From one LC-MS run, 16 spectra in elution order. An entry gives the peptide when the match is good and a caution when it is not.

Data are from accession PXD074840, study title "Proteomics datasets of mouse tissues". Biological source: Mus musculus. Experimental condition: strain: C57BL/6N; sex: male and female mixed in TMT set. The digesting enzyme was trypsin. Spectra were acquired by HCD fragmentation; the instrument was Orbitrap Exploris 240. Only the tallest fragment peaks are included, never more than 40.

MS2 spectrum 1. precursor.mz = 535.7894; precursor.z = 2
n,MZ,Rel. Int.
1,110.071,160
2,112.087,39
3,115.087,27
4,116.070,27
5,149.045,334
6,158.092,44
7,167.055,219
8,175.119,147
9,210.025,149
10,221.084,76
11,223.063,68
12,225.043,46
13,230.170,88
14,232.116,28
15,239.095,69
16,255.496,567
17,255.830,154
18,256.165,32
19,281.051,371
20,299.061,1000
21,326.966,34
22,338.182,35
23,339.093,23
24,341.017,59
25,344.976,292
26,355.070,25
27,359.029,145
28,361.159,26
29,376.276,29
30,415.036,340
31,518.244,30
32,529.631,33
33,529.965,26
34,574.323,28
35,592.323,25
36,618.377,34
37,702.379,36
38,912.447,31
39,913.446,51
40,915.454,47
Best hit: [TMT6plex]-C[Carbamidomethyl]LAQHGR (90%)
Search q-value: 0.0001
Fragment assignments:
110.071,Imm-H
112.087,Imm-R-NH3
158.092,y(1)-NH3
175.119,y(1)
230.170,tag ion
574.323,b(3)
702.379,b(4)

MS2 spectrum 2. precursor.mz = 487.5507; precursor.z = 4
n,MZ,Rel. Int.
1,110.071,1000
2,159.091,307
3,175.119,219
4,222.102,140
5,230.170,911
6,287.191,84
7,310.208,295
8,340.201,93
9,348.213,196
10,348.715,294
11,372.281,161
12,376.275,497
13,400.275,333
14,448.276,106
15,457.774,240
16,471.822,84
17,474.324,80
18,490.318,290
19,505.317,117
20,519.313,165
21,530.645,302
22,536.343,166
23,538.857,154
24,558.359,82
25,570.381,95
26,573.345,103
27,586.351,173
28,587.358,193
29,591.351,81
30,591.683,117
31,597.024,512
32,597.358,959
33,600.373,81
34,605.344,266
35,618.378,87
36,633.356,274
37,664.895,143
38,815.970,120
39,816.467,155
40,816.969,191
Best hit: [TMT6plex]-EILK[TMT6plex]EQESRK[TMT6plex] (90%)
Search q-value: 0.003
Fragment assignments:
230.170,tag ion
310.208,y(3)++
376.275,y(1)
471.822,b(4)++
536.343,b(5)++
600.373,b(6)++
664.895,b(7)++

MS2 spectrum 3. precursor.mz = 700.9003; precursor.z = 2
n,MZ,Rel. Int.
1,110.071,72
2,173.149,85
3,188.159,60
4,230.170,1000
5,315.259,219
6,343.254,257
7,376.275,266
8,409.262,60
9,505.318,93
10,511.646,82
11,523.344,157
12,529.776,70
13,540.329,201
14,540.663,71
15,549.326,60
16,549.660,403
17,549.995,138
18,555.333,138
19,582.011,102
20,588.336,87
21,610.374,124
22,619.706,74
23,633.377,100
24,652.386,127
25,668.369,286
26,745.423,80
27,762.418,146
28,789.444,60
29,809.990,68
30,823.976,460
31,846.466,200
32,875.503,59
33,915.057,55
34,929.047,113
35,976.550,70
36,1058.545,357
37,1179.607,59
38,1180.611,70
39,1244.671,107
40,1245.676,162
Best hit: [TMT6plex]-LPDGHEFK[TMT6plex] (99%)
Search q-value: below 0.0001
Fragment assignments:
110.071,Imm-H
230.170,tag ion
315.259,a(1)
343.254,b(1)
376.275,y(1)
523.344,y(2)
529.776,y(7)++
555.333,b(3)
652.386,y(3)
789.444,y(4)
846.466,y(5)
1058.545,y(7)

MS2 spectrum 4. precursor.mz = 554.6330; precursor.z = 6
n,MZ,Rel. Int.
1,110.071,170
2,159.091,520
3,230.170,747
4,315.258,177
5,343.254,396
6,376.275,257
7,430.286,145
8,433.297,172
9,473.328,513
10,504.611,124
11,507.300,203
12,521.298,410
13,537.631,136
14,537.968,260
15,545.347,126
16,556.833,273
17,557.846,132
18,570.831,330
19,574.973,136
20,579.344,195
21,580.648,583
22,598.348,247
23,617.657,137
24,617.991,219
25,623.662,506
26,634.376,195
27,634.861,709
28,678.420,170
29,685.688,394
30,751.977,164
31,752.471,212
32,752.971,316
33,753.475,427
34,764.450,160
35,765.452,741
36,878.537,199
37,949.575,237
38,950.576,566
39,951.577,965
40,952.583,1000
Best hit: [TMT6plex]-EIRPNTTVQWEEVC[Carbamidomethyl]RPWVSGHRK[TMT6plex] (90%)
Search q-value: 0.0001
Fragment assignments:
110.071,Imm-H
159.091,Imm-W
230.170,tag ion
376.275,y(1)
504.611,y(10)+++
521.298,b(7)++
537.631,y(11)+++
537.968,y(11)+++ isotope
570.831,b(8)++
580.648,y(12)+++
598.348,y(8)++
623.662,y(13)+++
634.861,b(9)++
685.688,y(14)+++

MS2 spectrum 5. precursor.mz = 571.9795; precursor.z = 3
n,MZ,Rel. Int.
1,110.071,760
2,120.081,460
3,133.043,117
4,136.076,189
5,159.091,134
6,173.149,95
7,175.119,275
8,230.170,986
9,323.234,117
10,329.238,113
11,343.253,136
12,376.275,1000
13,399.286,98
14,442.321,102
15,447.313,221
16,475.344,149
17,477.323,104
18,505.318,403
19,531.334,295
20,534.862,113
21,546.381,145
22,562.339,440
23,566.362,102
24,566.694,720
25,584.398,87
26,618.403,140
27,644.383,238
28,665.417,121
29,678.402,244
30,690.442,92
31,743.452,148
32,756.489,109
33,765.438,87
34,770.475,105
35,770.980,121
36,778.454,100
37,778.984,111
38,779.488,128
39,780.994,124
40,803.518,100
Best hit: [TMT6plex]-TTVFSC[Carbamidomethyl]NLGEK[TMT6plex] (99%)
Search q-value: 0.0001
Fragment assignments:
120.081,Imm-F
133.043,Imm-C(cam)
230.170,tag ion
376.275,y(1)
505.318,y(2)
531.334,b(3)
562.339,y(3)
678.402,b(4)
765.438,b(5)

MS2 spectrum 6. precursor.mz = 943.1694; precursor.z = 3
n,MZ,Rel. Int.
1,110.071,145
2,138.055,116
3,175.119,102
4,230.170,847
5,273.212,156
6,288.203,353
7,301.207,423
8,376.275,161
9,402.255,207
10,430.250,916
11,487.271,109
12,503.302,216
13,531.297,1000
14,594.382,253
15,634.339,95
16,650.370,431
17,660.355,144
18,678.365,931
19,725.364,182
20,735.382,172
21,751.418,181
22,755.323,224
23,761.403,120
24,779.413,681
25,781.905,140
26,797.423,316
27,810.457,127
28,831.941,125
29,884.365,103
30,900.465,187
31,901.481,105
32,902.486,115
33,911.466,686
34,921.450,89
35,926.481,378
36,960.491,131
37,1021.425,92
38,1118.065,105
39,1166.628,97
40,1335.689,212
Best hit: [TMT6plex]-C[Carbamidomethyl]SYDEHAK[TMT6plex]LVQEVTDFAK[TMT6plex] (90%)
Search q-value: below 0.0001
Fragment assignments:
110.071,Imm-H
230.170,tag ion
376.275,y(1)
594.382,y(3)
725.364,b(8)++
755.323,b(4)
781.905,b(9)++
810.457,y(5)
884.365,b(5)
1021.425,b(6)
1166.628,y(8)

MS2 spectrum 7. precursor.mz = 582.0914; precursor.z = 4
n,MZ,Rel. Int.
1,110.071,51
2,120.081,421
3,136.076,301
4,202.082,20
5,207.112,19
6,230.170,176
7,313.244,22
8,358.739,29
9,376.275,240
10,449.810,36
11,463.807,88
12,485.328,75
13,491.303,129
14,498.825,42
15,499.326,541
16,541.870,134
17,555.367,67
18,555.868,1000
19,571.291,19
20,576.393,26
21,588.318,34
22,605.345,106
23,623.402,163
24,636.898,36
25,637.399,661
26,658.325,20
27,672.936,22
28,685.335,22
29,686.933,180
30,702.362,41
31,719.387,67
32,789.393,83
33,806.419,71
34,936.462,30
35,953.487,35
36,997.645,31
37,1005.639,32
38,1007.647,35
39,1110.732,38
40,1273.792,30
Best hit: [TMT6plex]-EK[TMT6plex]PLALYVFSNNDK[TMT6plex] (99%)
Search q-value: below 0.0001
Fragment assignments:
120.081,Imm-F
136.076,Imm-Y
202.082,internal-SN
230.170,tag ion
358.739,b(2)++
376.275,y(1)
463.807,b(4)++
491.303,y(2)
499.326,b(5)++
555.868,b(6)++
588.318,y(3)-NH3
605.345,y(3)
637.399,b(7)++
686.933,b(8)++
702.362,y(4)-NH3
719.387,y(4)
789.393,y(5)-NH3
806.419,y(5)
936.462,y(6)-NH3
953.487,y(6)
997.645,b(5)
1110.732,b(6)
1273.792,b(7)

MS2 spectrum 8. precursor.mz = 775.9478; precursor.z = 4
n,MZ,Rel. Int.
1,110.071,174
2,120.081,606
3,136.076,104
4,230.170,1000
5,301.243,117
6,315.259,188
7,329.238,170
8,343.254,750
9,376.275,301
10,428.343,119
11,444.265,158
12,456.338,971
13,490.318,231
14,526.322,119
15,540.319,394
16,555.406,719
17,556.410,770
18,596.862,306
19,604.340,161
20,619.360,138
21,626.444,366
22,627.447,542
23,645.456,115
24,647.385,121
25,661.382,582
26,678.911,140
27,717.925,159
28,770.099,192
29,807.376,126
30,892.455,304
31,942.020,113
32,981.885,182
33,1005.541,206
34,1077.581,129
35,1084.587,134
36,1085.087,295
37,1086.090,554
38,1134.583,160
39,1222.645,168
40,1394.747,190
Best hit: [TMT6plex]-TIFK[TMT6plex]DFYELEPHK[TMT6plex]FQNK[TMT6plex] (60%)
Fragment assignments:
110.071,Imm-H
120.081,Imm-F
136.076,Imm-Y
230.170,tag ion
376.275,y(1)
490.318,y(2)
596.862,b(6)-H2O++
678.911,y(7)++
Likely interfering peptide: [TMT6plex]-VDK[TMT6plex]FMIELDGTENK[TMT6plex] (3+, m/z 776.10): b(2) 444.265, y(3) 619.360, y(6) 892.455, y(7) 1005.541, y(8) 1134.583

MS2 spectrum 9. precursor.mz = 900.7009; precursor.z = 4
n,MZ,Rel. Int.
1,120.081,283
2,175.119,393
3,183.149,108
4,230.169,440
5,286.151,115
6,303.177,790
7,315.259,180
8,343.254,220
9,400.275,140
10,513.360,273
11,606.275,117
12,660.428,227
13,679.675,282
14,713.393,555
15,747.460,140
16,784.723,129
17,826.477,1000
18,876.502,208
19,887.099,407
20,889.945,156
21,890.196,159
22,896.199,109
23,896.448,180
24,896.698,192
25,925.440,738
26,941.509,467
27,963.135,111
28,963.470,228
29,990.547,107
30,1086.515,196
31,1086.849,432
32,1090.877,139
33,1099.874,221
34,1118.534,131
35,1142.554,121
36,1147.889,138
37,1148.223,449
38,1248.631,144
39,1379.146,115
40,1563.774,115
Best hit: [TMT6plex]-IGIFSENEEVTDRAYTGREFDDLPLAEQR (99%)
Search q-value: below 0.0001
Fragment assignments:
120.081,Imm-F
175.119,y(1)
230.169,tag ion
286.151,y(2)-NH3
303.177,y(2)
315.259,a(1)
343.254,b(1)
400.275,b(2)
513.360,b(3)
660.428,b(4)
679.675,y(17)+++
713.393,y(6)
747.460,b(5)
784.723,y(20)+++
826.477,y(7)
876.502,b(6)
887.099,b(21)+++
896.199,precursor-H2O++++
896.448,precursor-NH3++++
896.698,precursor-NH3++++ isotope
925.440,b(22)+++
941.509,y(8)
963.135,b(23)+++
963.470,b(23)+++ isotope
990.547,b(7)
1086.515,y(28)+++
1086.849,y(28)+++ isotope
1099.874,b(27)+++
1118.534,y(19)-NH3++
1142.554,b(28)+++
1248.631,b(9)
1379.146,b(22)-NH3++
1563.774,b(12)

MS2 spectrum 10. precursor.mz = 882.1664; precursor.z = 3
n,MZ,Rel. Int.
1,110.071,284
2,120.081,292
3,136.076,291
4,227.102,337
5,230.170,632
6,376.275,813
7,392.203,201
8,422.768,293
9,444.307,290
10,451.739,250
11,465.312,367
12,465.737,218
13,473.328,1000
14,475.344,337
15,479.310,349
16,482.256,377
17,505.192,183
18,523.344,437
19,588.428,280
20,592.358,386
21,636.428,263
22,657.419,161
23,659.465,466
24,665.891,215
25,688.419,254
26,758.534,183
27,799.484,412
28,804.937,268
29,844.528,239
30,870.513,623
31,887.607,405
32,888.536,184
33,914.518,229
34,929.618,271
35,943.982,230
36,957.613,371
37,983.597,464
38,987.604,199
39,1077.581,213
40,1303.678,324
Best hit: [TMT6plex]-K[TMT6plex]AEGIPEFYDYDVALVK[TMT6plex] (99%)
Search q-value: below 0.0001
Fragment assignments:
120.081,Imm-F
136.076,Imm-Y
230.170,tag ion
376.275,y(1)
422.768,b(4)++
475.344,y(2)
479.310,b(5)++
588.428,y(3)
592.358,b(7)++
659.465,y(4)
665.891,b(8)++
758.534,y(5)
804.937,b(10)++
844.528,b(4)
929.618,a(5)
943.982,b(12)++
957.613,b(5)

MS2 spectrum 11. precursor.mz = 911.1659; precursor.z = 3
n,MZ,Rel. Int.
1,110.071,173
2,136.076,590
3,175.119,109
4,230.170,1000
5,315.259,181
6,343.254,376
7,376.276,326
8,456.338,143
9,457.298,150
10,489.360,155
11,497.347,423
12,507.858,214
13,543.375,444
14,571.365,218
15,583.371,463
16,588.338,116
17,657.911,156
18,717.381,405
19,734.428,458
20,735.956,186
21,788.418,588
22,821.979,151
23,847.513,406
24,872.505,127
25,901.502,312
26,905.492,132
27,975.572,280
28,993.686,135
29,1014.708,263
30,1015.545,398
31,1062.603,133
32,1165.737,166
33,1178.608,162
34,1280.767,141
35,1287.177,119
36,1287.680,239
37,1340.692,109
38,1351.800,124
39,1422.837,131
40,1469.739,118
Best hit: [TMT6plex]-LNMEAINYMAADGDFK[TMT6plex]IK[TMT6plex] (99%)
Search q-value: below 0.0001
Fragment assignments:
136.076,Imm-Y
230.170,tag ion
315.259,a(1)
343.254,b(1)
376.276,y(1)
457.298,b(2)
489.360,y(2)
497.347,y(4)++
583.371,y(6)++
588.338,b(3)
717.381,b(4)
788.418,b(5)
901.502,b(6)
905.492,precursor-NH3+++
993.686,y(4)
1015.545,b(7)
1165.737,y(6)
1178.608,b(8)
1280.767,y(7)
1351.800,y(8)
1422.837,y(9)

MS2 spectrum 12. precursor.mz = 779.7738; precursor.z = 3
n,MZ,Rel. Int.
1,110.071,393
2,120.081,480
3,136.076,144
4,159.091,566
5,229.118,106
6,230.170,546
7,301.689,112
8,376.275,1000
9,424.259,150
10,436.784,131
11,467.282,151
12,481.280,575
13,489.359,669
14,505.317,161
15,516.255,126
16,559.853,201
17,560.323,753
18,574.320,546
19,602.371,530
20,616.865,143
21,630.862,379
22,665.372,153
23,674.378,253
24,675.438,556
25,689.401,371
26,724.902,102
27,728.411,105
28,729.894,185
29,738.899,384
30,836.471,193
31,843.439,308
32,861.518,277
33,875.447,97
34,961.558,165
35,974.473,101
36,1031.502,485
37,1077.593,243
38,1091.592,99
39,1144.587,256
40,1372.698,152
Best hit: [TMT6plex]-K[TMT6plex]MENWLSEWWLK[TMT6plex] (99%)
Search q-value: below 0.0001
Fragment assignments:
159.091,Imm-W
230.170,tag ion
376.275,y(1)
424.259,b(3)++
481.280,b(4)++
489.359,y(2)
574.320,b(5)++
630.862,b(6)++
665.372,b(7)-H2O++
674.378,b(7)++
675.438,y(3)
729.894,b(8)-H2O++
738.899,b(8)++
861.518,y(4)
961.558,b(4)
1077.593,y(6)

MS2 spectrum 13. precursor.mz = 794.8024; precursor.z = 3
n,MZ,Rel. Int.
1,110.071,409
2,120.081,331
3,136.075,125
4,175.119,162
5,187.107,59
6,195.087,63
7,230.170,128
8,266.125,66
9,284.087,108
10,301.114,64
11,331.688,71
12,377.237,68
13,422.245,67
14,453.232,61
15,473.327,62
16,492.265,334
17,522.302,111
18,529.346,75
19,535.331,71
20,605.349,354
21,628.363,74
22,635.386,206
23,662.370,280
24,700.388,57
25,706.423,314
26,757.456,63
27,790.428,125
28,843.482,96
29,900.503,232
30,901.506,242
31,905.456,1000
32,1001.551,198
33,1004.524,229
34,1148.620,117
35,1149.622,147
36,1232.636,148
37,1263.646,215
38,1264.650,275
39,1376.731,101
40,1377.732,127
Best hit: [TMT6plex]-RLVETLQADSGLLLDALVAR (90%)
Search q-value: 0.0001
Fragment assignments:
175.119,y(1)
230.170,tag ion
529.346,y(5)
535.331,b(7)++
628.363,b(9)++
700.388,b(11)++
757.456,y(7)
Likely interfering peptide: [TMT6plex]-FDLGQDVIDFTGHALALYR (3+, m/z 794.09): b(2) 492.265, y(4) 522.302, b(3) 605.349, y(5) 635.386, b(4) 662.370, y(6) 706.423, b(5) 790.428, y(7) 843.482, y(8) 900.503, b(6) 905.456, y(9) 1001.551, b(7) 1004.524, y(10) 1148.620, b(9) 1232.636, y(11) 1263.646, y(12) 1376.731

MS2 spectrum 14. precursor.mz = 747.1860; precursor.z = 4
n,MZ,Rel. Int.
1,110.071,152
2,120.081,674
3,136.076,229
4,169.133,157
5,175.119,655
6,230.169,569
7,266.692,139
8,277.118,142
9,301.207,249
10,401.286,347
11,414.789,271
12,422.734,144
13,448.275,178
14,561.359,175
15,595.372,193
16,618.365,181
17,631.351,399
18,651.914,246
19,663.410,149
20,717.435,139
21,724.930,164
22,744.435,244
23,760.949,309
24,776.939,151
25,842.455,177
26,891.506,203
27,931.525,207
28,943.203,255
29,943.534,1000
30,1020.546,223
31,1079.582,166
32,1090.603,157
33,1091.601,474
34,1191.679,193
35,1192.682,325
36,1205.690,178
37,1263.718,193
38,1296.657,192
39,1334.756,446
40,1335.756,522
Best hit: [TMT6plex]-QIK[TMT6plex]PYTLMSMVANLLYEK[TMT6plex]R (90%)
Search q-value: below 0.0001
Fragment assignments:
136.076,Imm-Y
175.119,y(1)
230.169,tag ion
266.692,y(2)++
414.789,b(3)++
595.372,b(6)++
618.365,y(8)++
651.914,b(7)++
717.435,b(8)++
760.949,b(9)++
776.939,y(11)++
842.455,y(12)++
1079.582,y(16)++
Likely interfering peptide: [TMT6plex]-TSSLEPVFEEFISQLQR (3+, m/z 747.07): y(5) 631.351, y(6) 744.435, y(7) 891.506, b(7) 943.534, y(8) 1020.546, b(8) 1090.603, y(10) 1296.657

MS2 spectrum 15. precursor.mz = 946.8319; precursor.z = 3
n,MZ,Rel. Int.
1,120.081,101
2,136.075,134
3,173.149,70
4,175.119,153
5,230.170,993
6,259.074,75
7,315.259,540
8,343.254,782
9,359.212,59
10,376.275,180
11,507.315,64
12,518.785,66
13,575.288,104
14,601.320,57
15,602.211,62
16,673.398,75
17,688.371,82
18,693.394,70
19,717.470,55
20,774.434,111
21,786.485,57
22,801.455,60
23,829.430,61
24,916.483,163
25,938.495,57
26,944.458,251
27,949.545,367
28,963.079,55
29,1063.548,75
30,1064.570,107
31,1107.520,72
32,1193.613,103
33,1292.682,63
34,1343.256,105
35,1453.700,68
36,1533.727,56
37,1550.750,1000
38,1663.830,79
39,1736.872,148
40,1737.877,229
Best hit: [TMT6plex]-DHTSLLASILDPYSNAFAWMK[TMT6plex] (60%)
Fragment assignments:
120.081,Imm-F
136.075,Imm-Y
230.170,tag ion
376.275,y(1)
507.315,y(2)
518.785,b(8)-H2O++
693.394,y(3)
949.545,b(7)-H2O
1064.570,b(18)-H2O++
Likely interfering peptide: [TMT6plex]-ESEIIDFFLGASLK[TMT6plex]DEVLK[TMT6plex] (3+, m/z 947.55): b(3) 575.288, b(4) 688.371, y(4) 717.470, b(5) 801.455, b(6) 916.483, b(7) 1063.548

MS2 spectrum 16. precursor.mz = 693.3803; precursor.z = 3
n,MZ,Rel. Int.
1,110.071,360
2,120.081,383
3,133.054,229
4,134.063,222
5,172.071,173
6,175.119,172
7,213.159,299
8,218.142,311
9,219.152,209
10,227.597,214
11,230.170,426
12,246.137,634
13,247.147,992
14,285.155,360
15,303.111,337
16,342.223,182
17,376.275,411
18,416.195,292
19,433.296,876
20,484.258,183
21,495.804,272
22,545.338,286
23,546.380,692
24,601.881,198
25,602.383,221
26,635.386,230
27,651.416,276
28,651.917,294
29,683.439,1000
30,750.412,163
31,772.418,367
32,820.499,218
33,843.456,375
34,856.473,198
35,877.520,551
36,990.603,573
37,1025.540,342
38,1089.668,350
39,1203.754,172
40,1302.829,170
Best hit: [TMT6plex]-LNWEAPLGAFDSFLLR (90%)
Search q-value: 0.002
Fragment assignments:
120.081,Imm-F
175.119,y(1)
230.170,tag ion
635.386,y(5)
750.412,y(6)
772.418,b(4)
843.456,b(5)
1025.540,y(9)